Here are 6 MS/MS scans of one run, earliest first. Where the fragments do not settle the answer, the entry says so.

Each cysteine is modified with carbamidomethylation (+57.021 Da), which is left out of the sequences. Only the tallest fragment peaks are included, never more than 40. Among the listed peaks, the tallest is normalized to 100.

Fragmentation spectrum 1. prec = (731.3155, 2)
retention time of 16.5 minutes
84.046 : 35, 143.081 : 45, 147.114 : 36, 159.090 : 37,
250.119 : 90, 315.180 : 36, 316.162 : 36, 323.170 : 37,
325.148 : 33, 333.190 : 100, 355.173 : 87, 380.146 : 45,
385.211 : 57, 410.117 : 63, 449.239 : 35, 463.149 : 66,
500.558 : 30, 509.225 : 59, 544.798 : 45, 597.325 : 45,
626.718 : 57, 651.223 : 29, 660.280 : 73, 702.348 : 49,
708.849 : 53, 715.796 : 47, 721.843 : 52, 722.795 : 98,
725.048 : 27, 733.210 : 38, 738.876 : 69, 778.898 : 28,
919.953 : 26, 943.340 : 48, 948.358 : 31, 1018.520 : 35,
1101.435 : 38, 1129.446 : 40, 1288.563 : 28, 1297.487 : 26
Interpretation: AANEENYESVWK with a sodium ion in place of a proton (+21.982 Da); the site is not settled
ID confidence: 0.40
Other contenders: nothing close
Peak identities: 147.114 -> y1, 333.190 -> y2, 660.280 -> y10^2+, 143.081 -> b2, 651.223 -> b6, 943.340 -> b8, 1129.446 -> b10, 315.180 -> y2-H2O, 316.162 -> y2-NH3, 1297.487 -> b11-H2O, 722.795 -> precursor-NH3^2+, 380.146 -> internal YES, 159.090 -> imm. W

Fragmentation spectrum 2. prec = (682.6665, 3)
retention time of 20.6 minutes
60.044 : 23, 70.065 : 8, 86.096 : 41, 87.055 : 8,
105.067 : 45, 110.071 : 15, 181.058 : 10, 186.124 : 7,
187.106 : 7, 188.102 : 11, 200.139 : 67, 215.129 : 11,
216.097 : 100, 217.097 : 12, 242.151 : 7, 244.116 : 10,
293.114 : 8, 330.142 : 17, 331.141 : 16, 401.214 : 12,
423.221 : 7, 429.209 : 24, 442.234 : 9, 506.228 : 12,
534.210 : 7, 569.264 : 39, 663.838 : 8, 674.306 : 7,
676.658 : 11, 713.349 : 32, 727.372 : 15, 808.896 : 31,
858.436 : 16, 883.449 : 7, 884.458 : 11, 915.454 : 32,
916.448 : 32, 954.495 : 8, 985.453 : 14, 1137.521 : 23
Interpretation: EEYNVKAQESNPPSVPEK via the M+1 peak
ID confidence: 0.30
Other contenders: nothing close
Peak identities: 187.106 -> y3^2+, 954.495 -> y9, 676.658 -> precursor-NH3^3+, 60.044 -> imm. S, 70.065 -> imm. P, 87.055 -> imm. N

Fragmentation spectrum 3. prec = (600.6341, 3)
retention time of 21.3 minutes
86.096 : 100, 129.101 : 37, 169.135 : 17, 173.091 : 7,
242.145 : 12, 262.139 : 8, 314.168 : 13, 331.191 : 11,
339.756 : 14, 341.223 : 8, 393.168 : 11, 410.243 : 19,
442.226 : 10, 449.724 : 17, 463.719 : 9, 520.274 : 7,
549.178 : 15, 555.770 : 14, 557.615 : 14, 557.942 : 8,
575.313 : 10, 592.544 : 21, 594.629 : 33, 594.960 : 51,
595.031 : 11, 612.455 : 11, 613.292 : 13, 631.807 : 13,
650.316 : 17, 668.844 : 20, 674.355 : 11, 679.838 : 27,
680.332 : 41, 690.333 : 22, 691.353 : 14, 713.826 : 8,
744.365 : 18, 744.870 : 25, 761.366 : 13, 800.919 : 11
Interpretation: none found

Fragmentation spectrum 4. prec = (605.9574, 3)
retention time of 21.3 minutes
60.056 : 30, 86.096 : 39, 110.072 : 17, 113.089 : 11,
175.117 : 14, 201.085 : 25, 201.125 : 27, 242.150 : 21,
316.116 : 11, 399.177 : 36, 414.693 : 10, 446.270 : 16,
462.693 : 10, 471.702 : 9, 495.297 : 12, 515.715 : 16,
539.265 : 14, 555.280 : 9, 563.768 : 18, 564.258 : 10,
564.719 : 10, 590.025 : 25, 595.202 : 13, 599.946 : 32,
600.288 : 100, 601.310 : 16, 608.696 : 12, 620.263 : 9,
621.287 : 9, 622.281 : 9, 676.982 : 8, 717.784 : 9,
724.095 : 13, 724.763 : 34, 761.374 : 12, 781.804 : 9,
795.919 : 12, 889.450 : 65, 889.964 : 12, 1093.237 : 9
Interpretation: EALQPIHDLADEAISR + a calcium ion in place of two protons (+37.947 Da) (site open)
ID confidence: 0.40
Other contenders: nothing close
Peak identities: 175.117 -> y1, 446.270 -> y4, 761.374 -> y7, 201.085 -> b2, 471.702 -> b8^2+, 563.768 -> b10^2+, 621.287 -> b11^2+, 462.693 -> b8-H2O^2+, 599.946 -> precursor-H2O^3+, 600.288 -> precursor-NH3^3+, 86.096 -> imm. L/I, 110.072 -> imm. H

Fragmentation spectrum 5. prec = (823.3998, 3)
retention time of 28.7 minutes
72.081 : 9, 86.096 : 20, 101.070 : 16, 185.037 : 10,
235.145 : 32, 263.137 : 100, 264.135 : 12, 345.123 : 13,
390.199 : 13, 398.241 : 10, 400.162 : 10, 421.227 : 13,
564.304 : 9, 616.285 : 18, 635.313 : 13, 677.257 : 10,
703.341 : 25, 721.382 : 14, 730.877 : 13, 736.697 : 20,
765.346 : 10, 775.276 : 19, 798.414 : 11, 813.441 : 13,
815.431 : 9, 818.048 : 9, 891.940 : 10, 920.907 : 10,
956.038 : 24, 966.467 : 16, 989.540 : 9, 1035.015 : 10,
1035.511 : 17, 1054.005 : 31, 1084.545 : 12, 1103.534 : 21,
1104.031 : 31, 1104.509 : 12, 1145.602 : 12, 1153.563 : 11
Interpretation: unassigned

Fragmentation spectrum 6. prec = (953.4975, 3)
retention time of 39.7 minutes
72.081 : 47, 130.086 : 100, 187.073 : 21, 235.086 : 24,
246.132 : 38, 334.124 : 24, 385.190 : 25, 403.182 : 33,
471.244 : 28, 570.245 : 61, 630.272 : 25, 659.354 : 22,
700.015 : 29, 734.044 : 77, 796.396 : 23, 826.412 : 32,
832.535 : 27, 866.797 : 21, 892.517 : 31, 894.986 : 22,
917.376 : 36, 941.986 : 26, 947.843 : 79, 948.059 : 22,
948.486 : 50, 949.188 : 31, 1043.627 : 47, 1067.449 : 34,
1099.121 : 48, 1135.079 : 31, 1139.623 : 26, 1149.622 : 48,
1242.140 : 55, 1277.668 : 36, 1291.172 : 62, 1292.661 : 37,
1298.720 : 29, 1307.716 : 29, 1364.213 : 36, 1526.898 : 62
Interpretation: unidentified

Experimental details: Cleavage enzyme: trypsin. Acquired with CID fragmentation.